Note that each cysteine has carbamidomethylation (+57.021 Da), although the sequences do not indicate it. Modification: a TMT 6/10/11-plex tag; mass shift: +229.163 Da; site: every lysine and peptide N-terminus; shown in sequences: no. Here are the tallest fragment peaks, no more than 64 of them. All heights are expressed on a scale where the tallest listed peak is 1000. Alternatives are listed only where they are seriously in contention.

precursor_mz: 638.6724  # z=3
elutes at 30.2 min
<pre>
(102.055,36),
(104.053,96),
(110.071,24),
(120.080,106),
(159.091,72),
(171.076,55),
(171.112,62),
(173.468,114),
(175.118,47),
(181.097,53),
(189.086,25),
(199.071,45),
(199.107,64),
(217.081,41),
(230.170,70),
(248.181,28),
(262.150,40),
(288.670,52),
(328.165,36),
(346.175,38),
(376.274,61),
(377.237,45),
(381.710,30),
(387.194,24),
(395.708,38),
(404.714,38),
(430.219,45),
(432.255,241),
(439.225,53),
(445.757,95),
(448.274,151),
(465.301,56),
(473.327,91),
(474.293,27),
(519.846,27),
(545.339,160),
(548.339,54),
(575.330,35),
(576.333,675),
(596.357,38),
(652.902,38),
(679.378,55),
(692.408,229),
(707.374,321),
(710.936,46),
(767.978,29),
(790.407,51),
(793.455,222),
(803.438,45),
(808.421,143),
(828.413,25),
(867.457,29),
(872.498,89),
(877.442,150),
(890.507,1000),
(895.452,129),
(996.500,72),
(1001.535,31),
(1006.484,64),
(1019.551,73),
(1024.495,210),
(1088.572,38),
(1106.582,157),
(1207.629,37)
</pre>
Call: FAQMTSEPTFLGISR - firm, 99%
Modifications: only the fixed ones
Formula: C83[13C]4H137N20[15N]O25S
Calculated mass: 1912.9920 Da
Precursor mass error: +1.8 ppm
Backbone bonds with an ion: 13 of 14
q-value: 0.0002
Neutral mass: 1912.995 Da
Ions assigned: 102.055 is imm(E), 104.053 is imm(M), 120.080 is imm(F), 171.076 is TS-H2O internal, 171.112 is LG internal, 175.118 is y1, 181.097 is PT-H2O internal, 189.086 is TS internal, 199.071 is SE-H2O internal, 199.107 is PT internal, 217.081 is SE internal, 230.170 is intact tag, 262.150 is y2, 328.165 is PTF-H2O internal, 346.175 is PTF internal, 377.237 is b1, 432.255 is y4, 445.757 is y8^2+, 448.274 is b2, 545.339 is y5, 548.339 is a3, 576.333 is b3, 679.378 is a4, 692.408 is y6, 707.374 is b4, 790.407 is b5-H2O, 793.455 is y7, 808.421 is b5, 867.457 is a6, 872.498 is y8-H2O, 877.442 is b6-H2O, 890.507 is y8, 895.452 is b6, 996.500 is a7, 1001.535 is y9-H2O, 1006.484 is b7-H2O, 1019.551 is y9, 1024.495 is b7, 1088.572 is y10-H2O, 1106.582 is y10, 1207.629 is y11

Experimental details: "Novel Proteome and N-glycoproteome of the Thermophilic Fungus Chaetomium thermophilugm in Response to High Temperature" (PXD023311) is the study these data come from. The material is from Thermochaetoides thermophila. The sample: strain: CGMCC 3.17990; material: mycelium; medium: CCM medium; time: 3 days growth; temperature: 30, 50 and 55 °C mixed in one TMT set; fraction: 3. For digestion, trypsin was used. MS2 spectra: HCD, acquired on Q Exactive Plus.